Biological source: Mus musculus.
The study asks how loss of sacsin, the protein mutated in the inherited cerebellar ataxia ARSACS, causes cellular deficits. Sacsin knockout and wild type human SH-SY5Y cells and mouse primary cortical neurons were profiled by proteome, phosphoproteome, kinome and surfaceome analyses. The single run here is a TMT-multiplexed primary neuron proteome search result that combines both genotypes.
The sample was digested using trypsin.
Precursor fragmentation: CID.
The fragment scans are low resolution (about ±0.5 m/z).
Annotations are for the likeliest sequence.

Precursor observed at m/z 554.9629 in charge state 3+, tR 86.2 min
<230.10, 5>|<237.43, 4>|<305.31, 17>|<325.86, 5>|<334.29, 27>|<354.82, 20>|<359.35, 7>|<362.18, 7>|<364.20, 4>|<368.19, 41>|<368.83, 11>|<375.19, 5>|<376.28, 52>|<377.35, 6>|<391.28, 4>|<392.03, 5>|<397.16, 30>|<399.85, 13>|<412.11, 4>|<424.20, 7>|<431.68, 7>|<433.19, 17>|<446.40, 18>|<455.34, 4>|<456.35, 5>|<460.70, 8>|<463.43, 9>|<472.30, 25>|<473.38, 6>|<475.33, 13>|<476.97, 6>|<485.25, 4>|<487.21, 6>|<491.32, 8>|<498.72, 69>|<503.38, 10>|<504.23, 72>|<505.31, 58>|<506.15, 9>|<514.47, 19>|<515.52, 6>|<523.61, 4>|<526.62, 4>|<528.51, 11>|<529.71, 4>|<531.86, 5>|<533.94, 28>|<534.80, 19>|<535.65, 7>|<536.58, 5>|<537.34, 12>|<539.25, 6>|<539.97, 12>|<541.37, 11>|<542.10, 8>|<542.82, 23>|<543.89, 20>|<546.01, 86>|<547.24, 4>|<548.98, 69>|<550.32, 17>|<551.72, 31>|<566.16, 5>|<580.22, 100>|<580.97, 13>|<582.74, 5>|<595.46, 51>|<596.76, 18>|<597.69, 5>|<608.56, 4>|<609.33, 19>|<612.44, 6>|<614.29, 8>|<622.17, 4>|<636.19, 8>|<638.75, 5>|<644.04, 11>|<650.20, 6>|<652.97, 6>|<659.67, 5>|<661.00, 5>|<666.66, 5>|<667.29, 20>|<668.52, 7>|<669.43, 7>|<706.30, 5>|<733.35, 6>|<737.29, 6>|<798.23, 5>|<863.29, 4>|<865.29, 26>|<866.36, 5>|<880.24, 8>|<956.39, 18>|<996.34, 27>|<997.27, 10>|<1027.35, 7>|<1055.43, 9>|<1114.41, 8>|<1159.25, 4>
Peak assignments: 376.28: y1+, 504.23: y2+, 667.29: y3+, 334.29: y3++, 399.85: y4++, 514.47: y6++, 636.19: b3+, 737.29: b4+, 865.29: b5+, 433.19: b5++, 996.34: b6+, 498.72: b6++, 580.22: b7++, 487.21: y2-NH3+, 548.98: p-H2O+++, 377.35: y1+ isotope, 866.36: b5+ isotope, 997.27: b6+ isotope
Putative peptide: (tmt)-QMFTQMYQK(tmt) 99%
Intensity explained: 37%
Cleavages seen: 6 of 8